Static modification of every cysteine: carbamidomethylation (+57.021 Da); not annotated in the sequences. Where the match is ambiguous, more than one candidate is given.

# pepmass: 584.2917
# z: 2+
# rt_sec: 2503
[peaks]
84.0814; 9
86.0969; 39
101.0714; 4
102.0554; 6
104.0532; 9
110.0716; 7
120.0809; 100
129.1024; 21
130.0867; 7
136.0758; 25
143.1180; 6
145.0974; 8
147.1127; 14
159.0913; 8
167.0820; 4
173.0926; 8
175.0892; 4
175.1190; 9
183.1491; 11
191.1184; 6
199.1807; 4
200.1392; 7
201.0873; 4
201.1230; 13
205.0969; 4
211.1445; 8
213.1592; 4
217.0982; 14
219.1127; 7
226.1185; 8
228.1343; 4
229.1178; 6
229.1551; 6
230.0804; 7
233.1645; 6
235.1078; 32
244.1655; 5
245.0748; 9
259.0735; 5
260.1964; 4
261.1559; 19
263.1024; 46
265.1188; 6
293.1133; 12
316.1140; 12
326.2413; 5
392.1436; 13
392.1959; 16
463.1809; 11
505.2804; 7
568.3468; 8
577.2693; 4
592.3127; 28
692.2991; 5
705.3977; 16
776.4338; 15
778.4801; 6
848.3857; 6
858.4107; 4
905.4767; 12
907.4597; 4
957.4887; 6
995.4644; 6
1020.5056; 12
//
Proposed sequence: FDEAISLMNK
Probability: 0.99
Modifications: none; Calculated mass: 1166.5642 Da; Mass error: +4.0 ppm; Matched intensity: 64%; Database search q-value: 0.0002; From protein: Signal recognition particle subunit SRP72 (PSYICH_LOCUS4512, A0A9P0CRX6); Organism: Psylliodes chrysocephalus; Precursor neutral mass: 1166.569 Da
Fragment ions:
immonium F: 120.0809
b2: 263.1024
immonium L/I: 86.0969
a2: 235.1078
y5: 592.3127
y1-H2O: 129.1024
y2: 261.1559
y6: 705.3977
y3: 392.1959
y7: 776.4338
y1: 147.1127
b3: 392.1436
int IS: 201.1230
int DEA: 316.1140
y9: 1020.5056
y8: 905.4767
b4: 463.1809
immonium K-NH3: 84.0814
int DE: 245.0748
immonium M: 104.0532
y4: 505.2804
y1-NH3: 130.0867
immonium E: 102.0554
int EA: 201.0873
Likely interfering peptide: TAFGVDWSER, charge 2, m/z 584.28; its peaks: b2 173.0926, y1 175.1190, y4 577.2693, y5 692.2991, y7 848.3857, y8 995.4644

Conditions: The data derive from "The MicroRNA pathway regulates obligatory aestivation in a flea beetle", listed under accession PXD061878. Sample source (organism): Psylliodes chrysocephalus. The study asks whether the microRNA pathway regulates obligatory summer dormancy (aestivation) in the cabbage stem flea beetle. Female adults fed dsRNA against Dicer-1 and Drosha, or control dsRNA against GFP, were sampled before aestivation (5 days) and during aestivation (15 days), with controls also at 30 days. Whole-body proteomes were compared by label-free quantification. Experimental condition: material: whole body, adult females (pool of 4). The digesting enzyme was trypsin. Instrument = Q Exactive; fragmentation = HCD.